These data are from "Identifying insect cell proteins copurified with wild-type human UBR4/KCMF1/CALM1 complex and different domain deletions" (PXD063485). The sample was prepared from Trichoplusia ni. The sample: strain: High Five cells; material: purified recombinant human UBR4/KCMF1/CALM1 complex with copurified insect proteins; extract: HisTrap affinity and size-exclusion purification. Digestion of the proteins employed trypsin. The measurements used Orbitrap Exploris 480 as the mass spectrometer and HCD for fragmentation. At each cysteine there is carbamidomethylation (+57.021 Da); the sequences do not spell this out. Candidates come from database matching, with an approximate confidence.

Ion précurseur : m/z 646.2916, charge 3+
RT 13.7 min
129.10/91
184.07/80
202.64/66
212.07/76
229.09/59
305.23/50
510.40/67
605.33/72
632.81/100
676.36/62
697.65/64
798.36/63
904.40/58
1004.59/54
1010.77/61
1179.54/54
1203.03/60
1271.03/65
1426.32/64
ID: NNNNTDSKDGSNASANSVK (0.60)
Precursor neutral mass: 1935.853 Da
Fragment ions: 632.81 [y13²⁺], 129.10 [y1-H2O], 212.07 [b2-NH3], 605.33 [y6], 676.36 [y7], 229.09 [b2]